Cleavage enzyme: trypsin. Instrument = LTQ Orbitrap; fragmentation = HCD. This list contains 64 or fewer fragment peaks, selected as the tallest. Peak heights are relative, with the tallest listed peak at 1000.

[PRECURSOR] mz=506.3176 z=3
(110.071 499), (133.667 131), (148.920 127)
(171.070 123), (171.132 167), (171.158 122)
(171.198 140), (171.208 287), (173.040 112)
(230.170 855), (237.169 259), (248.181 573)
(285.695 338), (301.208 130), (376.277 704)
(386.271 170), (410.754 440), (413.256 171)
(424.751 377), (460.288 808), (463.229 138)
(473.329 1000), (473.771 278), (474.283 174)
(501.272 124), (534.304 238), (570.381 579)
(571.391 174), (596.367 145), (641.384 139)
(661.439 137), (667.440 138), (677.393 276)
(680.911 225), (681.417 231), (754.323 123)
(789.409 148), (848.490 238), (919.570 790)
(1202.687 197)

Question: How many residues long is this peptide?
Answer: Number of residues: 11.

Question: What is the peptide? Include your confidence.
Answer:
1) [TMT6plex]-RPGPGPGVPPK[TMT6plex], 98%

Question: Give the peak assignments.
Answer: 230.170 intact tag, 237.169 y2++, 285.695 y3++, 376.277 y1+, 386.271 b1+, 424.751 b7++, 463.229 PGPGPG internal, 473.329 y2+, 474.283 b8++, 570.381 y3+, 677.393 b5-NH3+, 848.490 b7+

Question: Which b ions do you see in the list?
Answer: b1, b7 and b8.

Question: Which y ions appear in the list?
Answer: y1, y2 and y3.

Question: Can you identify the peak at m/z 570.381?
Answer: m/z 570.381 is y3+: the last 3 residues (PPK), charge 1+.

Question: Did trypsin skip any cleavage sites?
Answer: There are none.